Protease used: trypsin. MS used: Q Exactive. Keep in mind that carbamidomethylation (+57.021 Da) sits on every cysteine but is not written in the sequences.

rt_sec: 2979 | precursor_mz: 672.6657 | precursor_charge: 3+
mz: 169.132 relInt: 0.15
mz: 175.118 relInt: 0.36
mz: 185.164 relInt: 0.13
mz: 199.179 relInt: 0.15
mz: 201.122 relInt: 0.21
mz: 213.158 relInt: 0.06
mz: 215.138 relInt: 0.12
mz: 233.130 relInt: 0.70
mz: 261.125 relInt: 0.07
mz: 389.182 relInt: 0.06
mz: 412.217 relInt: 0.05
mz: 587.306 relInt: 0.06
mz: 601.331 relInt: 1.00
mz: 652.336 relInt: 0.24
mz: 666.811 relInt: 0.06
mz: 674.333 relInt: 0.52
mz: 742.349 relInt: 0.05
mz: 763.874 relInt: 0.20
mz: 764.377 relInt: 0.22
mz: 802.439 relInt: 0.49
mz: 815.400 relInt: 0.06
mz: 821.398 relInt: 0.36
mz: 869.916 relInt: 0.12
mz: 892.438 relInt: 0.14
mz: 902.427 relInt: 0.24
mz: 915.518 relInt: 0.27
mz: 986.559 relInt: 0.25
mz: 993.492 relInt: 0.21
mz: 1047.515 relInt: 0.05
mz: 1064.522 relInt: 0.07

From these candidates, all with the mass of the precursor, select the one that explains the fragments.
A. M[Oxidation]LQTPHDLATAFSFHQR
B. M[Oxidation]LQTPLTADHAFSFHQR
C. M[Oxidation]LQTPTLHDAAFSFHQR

Answer: A

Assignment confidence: high, 99%
Peak assignments:
| m/z | ion |
|---|---|
| 175.118 | y1 |
| 233.130 | a2 |
| 261.125 | b2 |
| 389.182 | b3 |
| 587.306 | y4 |
| 674.333 | y5 |
| 763.874 | y13^2+ |
| 764.377 | y13^2+ M+1 |
| 821.398 | y6 |
| 869.916 | y15-17^2+ |
| 892.438 | y7 |
| 993.492 | y8 |
| 1064.522 | y9 |